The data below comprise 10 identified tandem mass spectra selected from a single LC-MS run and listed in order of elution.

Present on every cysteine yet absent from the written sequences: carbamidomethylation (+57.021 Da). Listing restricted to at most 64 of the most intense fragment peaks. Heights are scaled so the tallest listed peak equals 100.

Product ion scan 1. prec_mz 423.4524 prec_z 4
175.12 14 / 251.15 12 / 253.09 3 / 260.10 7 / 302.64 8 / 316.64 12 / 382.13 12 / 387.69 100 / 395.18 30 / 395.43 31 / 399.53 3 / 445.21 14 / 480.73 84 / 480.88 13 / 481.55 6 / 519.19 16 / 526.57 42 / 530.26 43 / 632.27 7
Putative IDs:
  LHDEHVAN(+0.98)GRAEGER (prob. 98%)
PTMs: deamidation on N8 | Calculated monoisotopic mass: 1689.7819 Da | Bond coverage: 8 of 14 | Neutral mass: 1689.780 Da
Fragment assignments: 175.12: y1, 251.15: b2, 253.09: internal HD, 316.64: b5++, 382.13: internal HDE, 387.69: y7++, 395.18: y14++++, 395.43: y14++++ iso1, 399.53: y11+++, 445.21: y8++, 480.73: y9++, 480.88: y13+++, 519.19: internal HDEH, 526.57: y14+++, 530.26: y10++, 632.27: b5

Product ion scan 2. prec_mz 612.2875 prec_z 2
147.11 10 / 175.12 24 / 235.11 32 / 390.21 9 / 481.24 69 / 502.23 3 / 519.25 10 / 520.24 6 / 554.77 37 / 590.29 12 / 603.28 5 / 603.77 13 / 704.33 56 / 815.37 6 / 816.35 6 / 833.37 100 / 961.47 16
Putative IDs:
  DFKENAEQSR (prob. 99%)
PTMs: none | Calculated monoisotopic mass: 1222.5578 Da | Bond coverage: 8 of 9 | Neutral mass: 1222.560 Da
Fragment assignments: 175.12: y1, 235.11: a2, 390.21: y3, 481.24: y8++, 502.23: b4-H2O, 519.25: y4, 520.24: b4, 554.77: y9++, 590.29: y5, 603.28: prec-H2O++, 603.77: prec-NH3++, 704.33: y6, 815.37: y7-H2O, 816.35: b7-H2O, 833.37: y7, 961.47: y8

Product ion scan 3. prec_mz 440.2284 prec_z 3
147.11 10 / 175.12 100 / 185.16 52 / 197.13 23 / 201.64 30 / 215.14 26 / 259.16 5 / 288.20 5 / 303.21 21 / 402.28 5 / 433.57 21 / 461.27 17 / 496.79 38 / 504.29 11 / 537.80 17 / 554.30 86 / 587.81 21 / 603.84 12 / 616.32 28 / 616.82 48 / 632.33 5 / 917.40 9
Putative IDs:
  SGN(+0.98)RISADDVKR (prob. 90%)
PTMs: deamidation on N3 | Calculated monoisotopic mass: 1317.6637 Da | Bond coverage: 7 of 11 | Neutral mass: 1317.663 Da
Fragment assignments: 175.12: y1, 201.64: y3++, 259.16: y4++, 303.21: y2, 402.28: y3, 587.81: y10++, 616.32: y11++, 632.33: y5, 917.40: b9

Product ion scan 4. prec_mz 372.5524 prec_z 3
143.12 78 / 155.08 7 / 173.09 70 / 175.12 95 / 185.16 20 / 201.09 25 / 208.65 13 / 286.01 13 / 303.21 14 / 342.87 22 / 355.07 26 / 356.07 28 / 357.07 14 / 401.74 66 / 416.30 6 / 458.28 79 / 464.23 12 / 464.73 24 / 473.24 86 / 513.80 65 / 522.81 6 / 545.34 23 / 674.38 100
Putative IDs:
  AELKEQ(+0.98)LKR (prob. 99%)
PTMs: deamidation on Q6 | Calculated monoisotopic mass: 1114.6346 Da | Bond coverage: 8 of 8 | Neutral mass: 1114.635 Da
Fragment assignments: 173.09: a2, 175.12: y1, 201.09: b2, 208.65: y3++, 303.21: y2, 401.74: y6++, 416.30: y3, 458.28: y7++, 513.80: y8-H2O++, 522.81: y8++, 545.34: y4, 674.38: y5

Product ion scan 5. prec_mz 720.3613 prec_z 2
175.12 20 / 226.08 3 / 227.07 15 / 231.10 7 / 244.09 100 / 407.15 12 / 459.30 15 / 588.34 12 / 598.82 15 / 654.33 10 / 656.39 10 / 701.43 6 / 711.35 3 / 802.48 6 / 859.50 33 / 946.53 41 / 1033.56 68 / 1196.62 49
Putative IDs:
  DQYSSGTIQ(+0.98)GVKR (prob. 99%)
PTMs: deamidation on Q9 | Calculated monoisotopic mass: 1438.7052 Da | Bond coverage: 9 of 12 | Neutral mass: 1438.708 Da
Fragment assignments: 175.12: y1, 226.08: b2-H2O, 227.07: b2-NH3, 244.09: b2, 407.15: b3, 459.30: y4, 588.34: y5, 598.82: y11++, 654.33: y12-NH3++, 701.43: y6, 711.35: prec-H2O++, 802.48: y7, 859.50: y8, 946.53: y9, 1033.56: y10, 1196.62: y11

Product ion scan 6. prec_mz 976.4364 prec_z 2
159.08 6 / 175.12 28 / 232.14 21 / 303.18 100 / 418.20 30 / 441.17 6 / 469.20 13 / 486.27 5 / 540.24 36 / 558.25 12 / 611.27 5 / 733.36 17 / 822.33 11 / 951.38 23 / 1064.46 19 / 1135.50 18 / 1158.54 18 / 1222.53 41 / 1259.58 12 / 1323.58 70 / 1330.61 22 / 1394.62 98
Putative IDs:
  ASN(+0.98)AGGVATSALEM(+15.99)EQN(+0.98)AGR (prob. 95%)
PTMs: deamidation on N3, oxidation on M14 and deamidation on N17 | Calculated monoisotopic mass: 1950.8589 Da | Bond coverage: 12 of 19 | Neutral mass: 1950.858 Da
Fragment assignments: 159.08: b2, 175.12: y1, 232.14: y2, 303.18: y3, 418.20: y4, 441.17: b6-H2O, 540.24: b7-H2O, 558.25: b7, 611.27: b8-H2O, 822.33: y7, 951.38: y8, 1064.46: y9, 1135.50: y10, 1158.54: y11-CH4SO, 1222.53: y11, 1259.58: y12-CH4SO, 1323.58: y12, 1330.61: y13-CH4SO, 1394.62: y13

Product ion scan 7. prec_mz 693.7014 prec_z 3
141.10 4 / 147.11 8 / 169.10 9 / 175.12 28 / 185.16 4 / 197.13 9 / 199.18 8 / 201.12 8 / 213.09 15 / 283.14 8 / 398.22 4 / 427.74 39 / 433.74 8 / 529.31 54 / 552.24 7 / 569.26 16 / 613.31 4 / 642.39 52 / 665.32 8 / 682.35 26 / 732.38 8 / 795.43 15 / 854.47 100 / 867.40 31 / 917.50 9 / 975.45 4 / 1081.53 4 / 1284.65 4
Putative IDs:
  PANTNALIASSNAPDIPKER (prob. 90%)
PTMs: none | Calculated monoisotopic mass: 2078.0756 Da | Bond coverage: 9 of 19 | Neutral mass: 2078.082 Da
Fragment assignments: 141.10: a2, 169.10: b2, 175.12: y1, 213.09: internal PD, 283.14: b3, 427.74: y7++, 529.31: y4, 552.24: b6-NH3, 569.26: b6, 642.39: y5, 665.32: b7-NH3, 682.35: b7, 795.43: b8, 854.47: y7, 1284.65: y12

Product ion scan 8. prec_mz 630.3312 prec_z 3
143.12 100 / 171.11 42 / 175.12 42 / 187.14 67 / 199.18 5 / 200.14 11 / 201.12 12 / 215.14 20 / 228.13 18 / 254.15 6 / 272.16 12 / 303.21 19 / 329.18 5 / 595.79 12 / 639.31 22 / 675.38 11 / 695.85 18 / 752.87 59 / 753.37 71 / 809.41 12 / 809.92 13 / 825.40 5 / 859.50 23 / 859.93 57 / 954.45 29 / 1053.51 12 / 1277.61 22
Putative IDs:
  GITINISHVEYQ(+0.98)TEKR (prob. 90%)
PTMs: deamidation on Q12 | Calculated monoisotopic mass: 1887.9690 Da | Bond coverage: 10 of 15 | Neutral mass: 1887.972 Da
Fragment assignments: 143.12: a2, 171.11: b2, 175.12: y1, 187.14: internal IT-CO, 200.14: internal IN-CO, 201.12: internal IS, 215.14: internal IT, 228.13: internal IN, 254.15: b3-H2O, 272.16: b3, 303.21: y2, 329.18: internal TIN, 595.79: y9++, 639.31: y10++, 695.85: y11++, 752.87: y12++, 753.37: y12++ iso1, 809.41: y13++, 809.92: y13++ iso1, 859.93: y14++, 954.45: y7, 1053.51: y8, 1277.61: y10

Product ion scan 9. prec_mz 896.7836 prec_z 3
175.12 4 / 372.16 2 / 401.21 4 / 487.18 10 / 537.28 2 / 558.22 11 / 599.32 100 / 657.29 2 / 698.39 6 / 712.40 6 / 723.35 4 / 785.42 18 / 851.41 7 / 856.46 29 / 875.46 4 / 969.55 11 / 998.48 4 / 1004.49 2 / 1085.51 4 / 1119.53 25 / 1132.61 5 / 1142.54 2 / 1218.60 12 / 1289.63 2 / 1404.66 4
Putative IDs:
  HISQAWQFSGPTSQYIASVPAQQR selected as M+1 (prob. 99%)
PTMs: none | Calculated monoisotopic mass: 2686.3252 Da | Bond coverage: 13 of 23 | Neutral mass: 2687.329 Da (M+1 peak)
Fragment assignments: 175.12: y1, 537.28: b5, 599.32: y5, 698.39: y6, 723.35: b6, 785.42: y7, 851.41: b7, 856.46: y8, 969.55: y9, 998.48: b8, 1085.51: b9, 1132.61: y10, 1142.54: b10

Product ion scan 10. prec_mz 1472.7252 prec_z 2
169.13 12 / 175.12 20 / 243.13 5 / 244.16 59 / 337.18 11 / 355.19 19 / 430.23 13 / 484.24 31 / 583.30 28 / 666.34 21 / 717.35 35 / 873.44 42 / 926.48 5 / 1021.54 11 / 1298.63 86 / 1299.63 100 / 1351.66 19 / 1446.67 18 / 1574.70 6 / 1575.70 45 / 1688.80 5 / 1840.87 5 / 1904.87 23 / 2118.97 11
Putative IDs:
  ELPVGTEVTLSEIEM(+15.99)PNVDGVTWGEPK selected as M+2 (prob. 85%)
PTMs: oxidation on M15 | Calculated monoisotopic mass: 2941.4267 Da | Bond coverage: 8 of 26 | Neutral mass: 2943.436 Da (M+2 peak)
Fragment assignments: 243.13: b2, 244.16: y2, 355.19: y3-H2O, 430.23: y4, 484.24: internal PVGTE, 583.30: internal PVGTEV, 717.35: y6, 873.44: y8, 926.48: b9, 1021.54: b10-H2O, 1298.63: y12, 1299.63: y12 iso1, 1574.70: y14, 1575.70: y14 iso1

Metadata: Conditions of this sample: organism: Homo sapiens; material: dental calculus (archaeological); extract: SP3 protein extraction, trypsin digest. The proteins underwent trypsin digestion. The instrument was Q Exactive.